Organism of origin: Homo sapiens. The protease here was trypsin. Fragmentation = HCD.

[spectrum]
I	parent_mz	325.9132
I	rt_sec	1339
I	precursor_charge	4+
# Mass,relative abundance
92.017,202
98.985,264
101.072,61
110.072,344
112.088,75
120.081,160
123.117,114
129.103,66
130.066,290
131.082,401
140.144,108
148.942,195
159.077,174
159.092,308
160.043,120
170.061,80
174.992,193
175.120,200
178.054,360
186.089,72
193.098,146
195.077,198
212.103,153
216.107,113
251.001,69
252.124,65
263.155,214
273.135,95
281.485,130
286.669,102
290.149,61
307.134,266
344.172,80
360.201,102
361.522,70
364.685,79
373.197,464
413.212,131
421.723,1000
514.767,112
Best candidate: SANWPYGH[Carbamidomethyl]RR
Confidence in the match: 70%
Other contenders: -
Precursor neutral mass: 1299.624 Da
Fragment assignments:
m/z 175.120: y1
m/z 263.155: y3(2+)
m/z 373.197: y5(2+)
m/z 421.723: y6(2+)
m/z 281.485: y6(3+)
m/z 514.767: y7(2+)
m/z 159.077: b2
m/z 364.685: y5-NH3(2+)
m/z 413.212: y6-NH3(2+)
m/z 131.082: a2
m/z 186.089: int AN
m/z 110.072: immonium H
m/z 112.088: immonium R-NH3
m/z 159.092: immonium W